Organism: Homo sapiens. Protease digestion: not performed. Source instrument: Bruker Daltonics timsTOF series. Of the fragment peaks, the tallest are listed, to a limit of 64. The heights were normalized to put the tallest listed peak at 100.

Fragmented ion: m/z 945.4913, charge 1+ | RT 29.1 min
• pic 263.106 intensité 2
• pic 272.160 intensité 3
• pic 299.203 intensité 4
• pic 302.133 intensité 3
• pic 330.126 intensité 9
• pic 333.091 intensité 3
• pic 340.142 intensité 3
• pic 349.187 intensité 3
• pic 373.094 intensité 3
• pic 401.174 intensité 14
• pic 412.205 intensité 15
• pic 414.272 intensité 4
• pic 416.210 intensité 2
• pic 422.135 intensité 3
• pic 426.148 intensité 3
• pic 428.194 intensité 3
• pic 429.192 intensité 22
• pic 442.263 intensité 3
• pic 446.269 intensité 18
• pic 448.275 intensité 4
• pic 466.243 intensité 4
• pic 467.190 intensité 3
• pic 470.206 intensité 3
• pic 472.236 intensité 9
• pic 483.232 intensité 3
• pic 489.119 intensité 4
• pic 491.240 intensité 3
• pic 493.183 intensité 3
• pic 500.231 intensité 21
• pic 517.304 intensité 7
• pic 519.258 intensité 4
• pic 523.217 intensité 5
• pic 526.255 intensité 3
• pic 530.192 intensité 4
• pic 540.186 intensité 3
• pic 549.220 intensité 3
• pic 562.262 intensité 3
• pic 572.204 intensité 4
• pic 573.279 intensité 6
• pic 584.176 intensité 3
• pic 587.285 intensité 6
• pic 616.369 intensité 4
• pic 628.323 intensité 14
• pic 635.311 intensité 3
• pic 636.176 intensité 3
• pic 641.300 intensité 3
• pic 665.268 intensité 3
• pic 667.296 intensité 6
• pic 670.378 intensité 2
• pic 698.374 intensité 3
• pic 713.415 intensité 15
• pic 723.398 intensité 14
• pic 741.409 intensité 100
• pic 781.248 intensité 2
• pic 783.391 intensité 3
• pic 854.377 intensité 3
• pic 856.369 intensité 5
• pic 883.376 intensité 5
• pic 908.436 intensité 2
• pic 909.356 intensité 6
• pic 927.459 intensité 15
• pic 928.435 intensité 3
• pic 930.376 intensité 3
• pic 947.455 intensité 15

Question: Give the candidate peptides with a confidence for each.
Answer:
1) AEEVAKLW [confident]

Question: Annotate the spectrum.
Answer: 299.203 -> int. VAK, 302.133 -> a(3), 330.126 -> b(3), 429.192 -> b(4), 446.269 -> y(3), 472.236 -> a(5), 500.231 -> b(5), 517.304 -> y(4), 616.369 -> y(5), 628.323 -> b(6), 713.415 -> a(7), 723.398 -> b(7)-H2O, 741.409 -> b(7), 927.459 -> p-H2O

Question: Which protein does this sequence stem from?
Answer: ETS domain-containing protein Elk-3 (ELK3, P41970), residues 38 to 45.

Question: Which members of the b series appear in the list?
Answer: b3, b4, b5, b6 and b7.

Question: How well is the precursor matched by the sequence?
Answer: The m/z calculates to 945.5040, so the error is -13.4 ppm.